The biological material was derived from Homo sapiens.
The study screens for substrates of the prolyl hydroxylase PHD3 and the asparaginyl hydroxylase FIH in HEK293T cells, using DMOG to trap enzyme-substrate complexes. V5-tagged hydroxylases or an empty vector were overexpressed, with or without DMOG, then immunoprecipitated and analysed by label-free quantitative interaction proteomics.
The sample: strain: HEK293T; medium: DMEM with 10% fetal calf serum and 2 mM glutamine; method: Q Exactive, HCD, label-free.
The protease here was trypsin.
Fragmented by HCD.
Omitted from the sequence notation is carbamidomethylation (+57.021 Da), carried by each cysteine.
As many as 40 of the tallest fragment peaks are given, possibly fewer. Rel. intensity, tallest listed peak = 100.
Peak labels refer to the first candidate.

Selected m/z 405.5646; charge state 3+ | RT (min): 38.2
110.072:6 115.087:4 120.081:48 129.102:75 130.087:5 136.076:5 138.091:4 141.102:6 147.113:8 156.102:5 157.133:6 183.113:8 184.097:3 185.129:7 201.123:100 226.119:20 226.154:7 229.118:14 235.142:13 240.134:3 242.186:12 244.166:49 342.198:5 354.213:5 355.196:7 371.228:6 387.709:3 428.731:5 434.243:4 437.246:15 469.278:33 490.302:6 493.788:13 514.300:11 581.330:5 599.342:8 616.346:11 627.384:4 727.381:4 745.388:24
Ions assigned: imm(F) 120.081 | y1-H2O 129.102 | y1-NH3 130.087 | y1 147.113 | a2 201.123 | PQ internal 226.119 | y2-H2O 226.154 | b2 229.118 | y4²⁺ 235.142 | LK internal 242.186 | y2 244.166 | y3-H2O 354.213 | y3-NH3 355.196 | LKE internal 371.228 | y7-NH3²⁺ 428.731 | y7²⁺ 437.246 | y4 469.278 | y8²⁺ 493.788 | b5-H2O 581.330 | b5 599.342 | y5 616.346 | y6-H2O 727.381 | y6 745.388
Peptide call: DLLKEFPQPK
Assignment confidence: 0.99
Monoisotopic mass: 1213.6707 Da
Precursor error: +1.1 ppm
Backbone bonds with an ion: 7 of 9
Species: Homo sapiens
Order not shown by the fragments: D1-L2, P7-Q8